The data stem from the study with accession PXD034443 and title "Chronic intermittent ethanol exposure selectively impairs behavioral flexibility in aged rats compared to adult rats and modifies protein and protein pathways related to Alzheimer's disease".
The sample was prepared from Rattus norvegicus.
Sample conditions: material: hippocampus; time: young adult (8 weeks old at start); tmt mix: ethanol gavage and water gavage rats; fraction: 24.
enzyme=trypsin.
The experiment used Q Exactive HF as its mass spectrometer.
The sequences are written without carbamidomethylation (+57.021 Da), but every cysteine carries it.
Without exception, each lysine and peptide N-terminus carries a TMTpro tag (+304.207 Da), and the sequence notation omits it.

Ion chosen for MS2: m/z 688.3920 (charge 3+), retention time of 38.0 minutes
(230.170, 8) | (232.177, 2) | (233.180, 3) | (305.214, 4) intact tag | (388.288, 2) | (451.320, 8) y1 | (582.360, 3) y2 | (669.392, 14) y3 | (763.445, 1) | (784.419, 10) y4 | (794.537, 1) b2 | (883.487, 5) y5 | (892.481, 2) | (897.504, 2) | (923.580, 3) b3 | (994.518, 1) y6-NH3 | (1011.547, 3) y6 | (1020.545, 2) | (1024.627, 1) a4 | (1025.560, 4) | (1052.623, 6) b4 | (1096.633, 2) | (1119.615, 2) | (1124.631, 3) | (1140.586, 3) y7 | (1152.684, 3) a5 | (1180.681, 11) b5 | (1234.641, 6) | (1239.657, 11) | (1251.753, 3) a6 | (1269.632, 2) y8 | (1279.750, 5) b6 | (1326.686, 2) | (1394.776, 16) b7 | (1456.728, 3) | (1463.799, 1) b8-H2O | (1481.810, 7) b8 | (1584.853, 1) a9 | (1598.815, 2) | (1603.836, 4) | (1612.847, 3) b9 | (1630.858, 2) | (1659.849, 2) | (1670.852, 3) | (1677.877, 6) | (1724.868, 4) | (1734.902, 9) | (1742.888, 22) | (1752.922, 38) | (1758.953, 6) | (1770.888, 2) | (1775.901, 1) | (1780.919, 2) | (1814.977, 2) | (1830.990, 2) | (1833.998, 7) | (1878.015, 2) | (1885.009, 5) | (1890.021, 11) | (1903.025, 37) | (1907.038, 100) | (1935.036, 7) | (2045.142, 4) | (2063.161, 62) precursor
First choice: GKEEQVDSMK (high)
Calculated mass: 2062.1550 Da
Precursor error: -0.4 ppm
Protein: Kinectin 1 (Ktn1, A0A8I6A4W2)
Organism: Rattus norvegicus
Neutral mass: 2062.154 Da
Order not shown by the fragments: G1-K2